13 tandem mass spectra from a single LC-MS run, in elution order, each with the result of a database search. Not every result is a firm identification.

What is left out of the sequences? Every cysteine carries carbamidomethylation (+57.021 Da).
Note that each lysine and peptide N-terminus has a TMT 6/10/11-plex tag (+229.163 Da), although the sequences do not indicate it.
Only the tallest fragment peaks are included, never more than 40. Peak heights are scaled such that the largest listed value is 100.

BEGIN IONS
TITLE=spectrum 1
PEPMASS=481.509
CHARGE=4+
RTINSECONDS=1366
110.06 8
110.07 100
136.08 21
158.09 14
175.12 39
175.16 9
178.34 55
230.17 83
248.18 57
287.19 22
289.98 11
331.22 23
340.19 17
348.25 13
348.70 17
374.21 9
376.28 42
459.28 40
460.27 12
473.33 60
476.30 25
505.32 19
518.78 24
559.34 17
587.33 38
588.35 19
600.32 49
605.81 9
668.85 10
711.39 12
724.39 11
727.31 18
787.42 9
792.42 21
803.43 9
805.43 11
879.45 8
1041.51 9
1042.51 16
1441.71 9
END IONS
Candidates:
- TQQHYYERDPK, 0.99
Chemical formula: C80[13C]8H133N21[15N]2O25
Source protein: Glycogen phosphorylase, brain form (PYGB, P11216)
Residues: 71-81
Organism: Homo sapiens
Peak identities:
  110.07 imm. H
  136.08 imm. Y
  230.17 tag ion
  331.22 b1
  376.28 y1
  459.28 b2
  473.33 y2
  518.78 y6 2+
  559.34 a3
  587.33 b3
  588.35 y3
  600.32 y7 2+
  668.85 y8 2+
  724.39 b4

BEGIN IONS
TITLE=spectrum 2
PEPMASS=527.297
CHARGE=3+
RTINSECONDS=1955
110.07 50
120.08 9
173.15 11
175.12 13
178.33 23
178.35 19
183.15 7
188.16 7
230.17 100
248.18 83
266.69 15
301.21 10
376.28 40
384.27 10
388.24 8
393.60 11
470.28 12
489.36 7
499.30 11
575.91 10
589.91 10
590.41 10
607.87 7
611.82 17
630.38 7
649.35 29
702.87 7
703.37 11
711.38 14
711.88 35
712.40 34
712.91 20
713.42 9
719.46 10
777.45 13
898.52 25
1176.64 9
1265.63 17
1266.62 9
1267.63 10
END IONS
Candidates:
- ASFNHFDRK, 0.99
Chemical formula: C66[13C]8H112N18[15N]2O18
Peak identities:
  110.07 imm. H
  120.08 imm. F
  230.17 tag ion
  266.69 y2 2+
  301.21 b1
  376.28 y1
  388.24 b2
  630.38 y3-NH3
  649.35 b4
  777.45 y4-NH3

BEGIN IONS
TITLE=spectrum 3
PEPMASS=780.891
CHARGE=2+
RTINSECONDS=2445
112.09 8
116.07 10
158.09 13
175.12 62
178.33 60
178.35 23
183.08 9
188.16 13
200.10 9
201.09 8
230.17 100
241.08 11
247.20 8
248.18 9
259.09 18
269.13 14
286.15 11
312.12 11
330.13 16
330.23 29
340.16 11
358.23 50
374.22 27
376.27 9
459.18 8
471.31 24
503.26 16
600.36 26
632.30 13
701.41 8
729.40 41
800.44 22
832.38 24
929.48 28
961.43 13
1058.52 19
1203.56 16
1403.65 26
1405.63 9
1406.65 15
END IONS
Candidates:
- QLEEAEEEAQR, 0.99
Chemical formula: C61[13C]4H106N17[15N]O26
Source protein: Myosin-9 (MYH9, P35579)
Residues: 1878-1888
Organism: Homo sapiens
Peak identities:
  112.09 imm. R-NH3
  158.09 y1-NH3
  175.12 y1
  200.10 AQ internal
  230.17 tag ion
  241.08 EE-H2O internal
  259.09 EE internal
  286.15 y2-NH3
  312.12 EEA-H2O internal
  330.13 EEA internal
  330.23 a1
  358.23 b1
  374.22 y3
  459.18 EEAE internal
  471.31 b2
  503.26 y4
  600.36 b3
  632.30 y5
  701.41 a4
  729.40 b4
  800.44 b5
  832.38 y7
  929.48 b6
  961.43 y8
  1058.52 b7
  1203.56 y10

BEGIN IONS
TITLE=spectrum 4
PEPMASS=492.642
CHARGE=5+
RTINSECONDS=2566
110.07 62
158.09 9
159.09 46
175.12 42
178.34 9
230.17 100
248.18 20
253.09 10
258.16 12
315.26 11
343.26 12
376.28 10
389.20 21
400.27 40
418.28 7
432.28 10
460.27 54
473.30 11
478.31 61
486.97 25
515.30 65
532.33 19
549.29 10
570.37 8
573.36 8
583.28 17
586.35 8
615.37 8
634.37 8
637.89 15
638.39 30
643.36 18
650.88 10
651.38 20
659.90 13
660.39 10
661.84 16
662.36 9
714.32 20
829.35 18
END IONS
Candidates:
- IGDQWDKQHDM(+15.99)GHMMR, 0.65
- IGDQWDKQHDMGHM(+15.99)MR, 0.15
- IGDQWDKQHDMGHMM(+15.99)R, 0.10
Positional isomers that this scan does not fully resolve.
Source protein: Fibronectin (FN1, P02751)
Residues: 480-495
Organism: Homo sapiens
Peak identities, assuming the first:
  110.07 imm. H
  158.09 y1-NH3
  159.09 imm. W
  175.12 y1
  230.17 tag ion
  315.26 a1
  343.26 b1
  400.27 b2
  515.30 b3
  615.37 a4
  643.36 b4
  714.32 y6-CH4SO
  829.35 y7-CH4SO

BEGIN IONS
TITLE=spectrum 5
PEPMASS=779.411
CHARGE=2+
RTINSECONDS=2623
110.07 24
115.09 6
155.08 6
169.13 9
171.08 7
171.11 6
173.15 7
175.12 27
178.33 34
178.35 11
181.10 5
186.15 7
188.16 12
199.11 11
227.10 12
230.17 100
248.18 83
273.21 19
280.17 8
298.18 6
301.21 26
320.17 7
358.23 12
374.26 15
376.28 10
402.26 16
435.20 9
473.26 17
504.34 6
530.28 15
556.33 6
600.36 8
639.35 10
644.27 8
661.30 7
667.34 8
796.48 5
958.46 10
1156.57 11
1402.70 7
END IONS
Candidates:
- ATPTPVTPEMER, 0.99
Chemical formula: C64[13C]4H113N16[15N]O22S
Source protein: Nebulin (NEB, P20929)
Residues: 8234-8245
Organism: Homo sapiens
Peak identities:
  175.12 y1
  230.17 tag ion
  273.21 a1
  280.17 TPV-H2O internal
  298.18 TPV internal
  301.21 b1
  374.26 a2
  402.26 b2
  435.20 y3
  600.36 b4
  644.27 y5-NH3
  661.30 y5
  796.48 b6
  958.46 y8
  1156.57 y10

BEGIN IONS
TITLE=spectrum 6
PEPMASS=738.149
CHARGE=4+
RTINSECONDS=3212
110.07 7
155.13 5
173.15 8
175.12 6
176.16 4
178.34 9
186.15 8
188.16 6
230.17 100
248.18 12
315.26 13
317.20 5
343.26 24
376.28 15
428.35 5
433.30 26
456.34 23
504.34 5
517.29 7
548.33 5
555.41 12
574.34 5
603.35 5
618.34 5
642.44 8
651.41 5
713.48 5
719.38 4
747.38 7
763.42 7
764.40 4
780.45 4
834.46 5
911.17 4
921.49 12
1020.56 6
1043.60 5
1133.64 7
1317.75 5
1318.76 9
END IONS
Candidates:
- SAETEKEM(+15.99)ATMKEEFQK, 0.45
- SAETEKEMATM(+15.99)KEEFQK, 0.45
Positional isomers that this scan does not fully resolve.
Peak identities, assuming the first:
  230.17 tag ion
  317.20 b1
  376.28 y1
  504.34 y2
  517.29 b3
  618.34 b4
  651.41 y3
  719.38 a5
  747.38 b5
  763.42 y4-NH3
  780.45 y4

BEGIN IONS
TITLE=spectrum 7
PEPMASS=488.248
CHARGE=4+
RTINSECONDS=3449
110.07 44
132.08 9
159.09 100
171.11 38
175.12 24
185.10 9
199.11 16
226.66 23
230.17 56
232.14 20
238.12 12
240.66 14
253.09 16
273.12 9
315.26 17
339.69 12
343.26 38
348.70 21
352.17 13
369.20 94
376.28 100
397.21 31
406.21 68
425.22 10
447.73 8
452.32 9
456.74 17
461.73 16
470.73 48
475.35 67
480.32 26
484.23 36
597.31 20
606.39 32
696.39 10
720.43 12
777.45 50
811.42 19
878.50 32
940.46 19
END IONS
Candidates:
- LHTDDELNWLDHGR, 0.99
Chemical formula: C82[13C]4H129N24[15N]O27
Source protein: Talin-1 (TLN1, Q9Y490)
Residues: 165-178
Organism: Homo sapiens
Peak identities:
  110.07 imm. H
  159.09 imm. W
  175.12 y1
  185.10 y3 2+
  230.17 tag ion
  232.14 y2
  240.66 b2 2+
  253.09 DH internal
  315.26 a1
  339.69 b4-H2O 2+
  343.26 b1
  348.70 b4 2+
  352.17 y3-NH3
  369.20 y3
  397.21 b5-H2O 2+
  406.21 b5 2+
  452.32 a2
  461.73 b6-H2O 2+
  470.73 b6 2+
  480.32 b2
  484.23 y4
  597.31 y5
  696.39 b4
  811.42 b5
  940.46 b6

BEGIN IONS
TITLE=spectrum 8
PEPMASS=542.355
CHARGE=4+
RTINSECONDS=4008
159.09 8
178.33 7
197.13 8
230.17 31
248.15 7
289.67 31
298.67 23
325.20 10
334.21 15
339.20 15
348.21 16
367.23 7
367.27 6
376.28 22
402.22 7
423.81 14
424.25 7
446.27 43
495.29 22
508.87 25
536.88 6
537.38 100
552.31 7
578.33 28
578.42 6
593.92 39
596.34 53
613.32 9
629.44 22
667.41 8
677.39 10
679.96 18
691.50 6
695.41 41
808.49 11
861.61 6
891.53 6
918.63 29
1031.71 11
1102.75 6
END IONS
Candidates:
- HGATVLTALGGILKK, 0.99
Chemical formula: C91[13C]12H179N22[15N]3O24
Source protein: Myoglobin (MB, P02144)
Residues: 65-79
Organism: Homo sapiens
Peak identities:
  230.17 tag ion
  248.15 b3 2+
  289.67 b4-H2O 2+
  298.67 b4 2+
  339.20 b5-H2O 2+
  348.21 b5 2+
  367.23 b1
  367.27 y2 2+
  376.28 y1
  423.81 y3 2+
  424.25 b2
  446.27 b7-H2O 2+
  495.29 b3
  508.87 y5 2+
  537.38 y6 2+
  578.33 b4-H2O
  593.92 y7 2+
  596.34 b4
  629.44 y8 2+
  667.41 a5
  677.39 b5-H2O
  679.96 y9 2+
  695.41 b5
  808.49 b6
  891.53 b7-H2O

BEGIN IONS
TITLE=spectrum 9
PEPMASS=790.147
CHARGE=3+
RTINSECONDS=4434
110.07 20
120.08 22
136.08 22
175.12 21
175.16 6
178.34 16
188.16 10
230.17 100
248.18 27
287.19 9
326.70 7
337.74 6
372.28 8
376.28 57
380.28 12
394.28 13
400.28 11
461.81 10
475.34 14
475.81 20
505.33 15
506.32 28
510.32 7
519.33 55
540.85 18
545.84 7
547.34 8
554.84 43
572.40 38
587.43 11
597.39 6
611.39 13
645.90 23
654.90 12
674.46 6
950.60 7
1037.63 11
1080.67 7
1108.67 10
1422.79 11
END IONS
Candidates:
- KSLYSAISLFNNPVK, 0.99
Chemical formula: C102[13C]12H185N22[15N]3O28
Source protein: Asporin (ASPN, Q9BXN1)
Residues: 341-355
Organism: Homo sapiens
Peak identities:
  120.08 imm. F
  136.08 imm. Y
  230.17 tag ion
  337.74 b2 2+
  376.28 y1
  394.28 b3 2+
  475.34 y2
  475.81 b4 2+
  510.32 b5-H2O 2+
  519.33 b5 2+
  545.84 b6-H2O 2+
  554.84 b6 2+
  572.40 y3
  587.43 b1
  611.39 b7 2+
  645.90 b8-H2O 2+
  654.90 b8 2+
  674.46 b2
  1037.63 b5

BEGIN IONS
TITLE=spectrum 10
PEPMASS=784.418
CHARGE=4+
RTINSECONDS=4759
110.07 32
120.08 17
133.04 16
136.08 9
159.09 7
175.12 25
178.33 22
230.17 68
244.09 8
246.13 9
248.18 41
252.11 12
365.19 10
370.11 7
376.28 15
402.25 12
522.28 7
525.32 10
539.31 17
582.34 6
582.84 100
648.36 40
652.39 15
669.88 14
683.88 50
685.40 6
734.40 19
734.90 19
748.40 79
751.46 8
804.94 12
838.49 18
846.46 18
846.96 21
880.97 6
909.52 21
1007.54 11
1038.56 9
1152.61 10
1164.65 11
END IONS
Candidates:
- FSKVEDMAELTCLNEASVLHNLR, 0.99
Chemical formula: C130[13C]8H226N34[15N]2O42S2
Source protein: Myosin-11 (MYH11, P35749)
Residues: 84-106
Organism: Homo sapiens
Peak identities:
  110.07 imm. H
  120.08 imm. F
  133.04 imm. C(cam)
  175.12 y1
  230.17 tag ion
  244.09 NE internal
  252.11 HN internal
  365.19 LHN internal
  402.25 y3
  522.28 y4-NH3
  525.32 b5 2+
  539.31 y4
  582.84 b6 2+
  648.36 b7 2+
  652.39 y5
  683.88 b8 2+
  748.40 b9 2+
  751.46 y6
  804.94 b10 2+
  838.49 y7
  846.46 b11-H2O 2+
  846.96 b11-NH3 2+
  909.52 y8
  1038.56 y9
  1152.61 y10
  1164.65 b6

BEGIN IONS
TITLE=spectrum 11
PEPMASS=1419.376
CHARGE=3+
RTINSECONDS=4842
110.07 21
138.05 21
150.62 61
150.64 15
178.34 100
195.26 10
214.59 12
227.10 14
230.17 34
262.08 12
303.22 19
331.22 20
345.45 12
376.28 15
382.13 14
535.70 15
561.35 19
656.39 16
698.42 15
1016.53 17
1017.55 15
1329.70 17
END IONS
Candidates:
- TPEVTCVVVDVSHEDPEVQFNWYVDGVEVHNAK, 0.60
- anything else, 0.40
Peak identities:
  110.07 imm. H
  230.17 tag ion
  303.22 a1
  331.22 b1
  376.28 y1
  561.35 y3
  656.39 b4
  698.42 y4
  1016.53 b7
  1329.70 b10

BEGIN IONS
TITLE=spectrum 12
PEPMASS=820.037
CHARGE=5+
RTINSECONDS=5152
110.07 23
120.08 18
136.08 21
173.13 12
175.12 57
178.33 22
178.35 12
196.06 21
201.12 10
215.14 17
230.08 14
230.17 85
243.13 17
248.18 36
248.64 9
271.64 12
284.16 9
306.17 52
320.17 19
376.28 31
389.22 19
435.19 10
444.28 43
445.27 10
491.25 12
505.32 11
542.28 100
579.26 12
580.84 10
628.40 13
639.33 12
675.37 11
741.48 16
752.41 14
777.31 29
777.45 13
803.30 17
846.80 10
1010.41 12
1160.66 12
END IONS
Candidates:
- NM(+15.99)DPLNDNVTSLLNASSDKFVADLWKDVDR, 0.60
- anything else, 0.40
Peak identities:
  120.08 imm. F
  175.12 y1
  230.17 tag ion
  389.22 y3
  491.25 b2
  542.28 b3-CH4SO
  580.84 y7 2+
  639.33 b4-CH4SO
  752.41 b5-CH4SO
  1160.66 y7

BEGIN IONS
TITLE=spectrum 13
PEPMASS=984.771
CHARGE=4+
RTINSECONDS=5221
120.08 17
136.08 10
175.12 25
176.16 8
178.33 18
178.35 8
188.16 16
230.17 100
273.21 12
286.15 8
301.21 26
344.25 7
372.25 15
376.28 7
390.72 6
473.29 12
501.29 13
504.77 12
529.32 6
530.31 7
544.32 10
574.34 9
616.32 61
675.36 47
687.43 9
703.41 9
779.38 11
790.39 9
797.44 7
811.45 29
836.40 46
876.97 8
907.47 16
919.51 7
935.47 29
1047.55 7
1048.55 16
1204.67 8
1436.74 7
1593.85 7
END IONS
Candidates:
- AAEDYGVIKTDMFQTVDLFEGKDMAAVQR, 0.99
Chemical formula: C166[13C]12H282N39[15N]3O53S2
Source protein: Transgelin (TAGLN, Q01995)
Residues: 100-128
Organism: Homo sapiens
Peak identities:
  120.08 imm. F
  136.08 imm. Y
  175.12 y1
  230.17 tag ion
  273.21 a1
  286.15 y2-NH3
  301.21 b1
  344.25 a2
  372.25 b2
  473.29 y4
  501.29 b3
  530.31 GKD internal
  544.32 y5
  574.34 KTD internal
  616.32 b4
  675.36 y6
  687.43 IKTD internal
  703.41 b9 2+
  779.38 b5
  790.39 y7
  797.44 y12 2+
  811.45 b11 2+
  836.40 b6
  876.97 b12 2+
  907.47 a7
  935.47 b7
  1048.55 b8
  1204.67 y9

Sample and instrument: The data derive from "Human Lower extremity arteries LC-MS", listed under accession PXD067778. Organism(s): Homo sapiens. Lower extremity artery tissue from amputations; proteins digested and TMT6-labelled, pooled, analysed by LC-MS/MS on a TripleTOF 5600 with a 95 min gradient, two repeat injections. Experimental condition: material: lower extremity artery. Proteins were digested with trypsin. Fragmentation: HCD; instrument: TripleTOF 5600.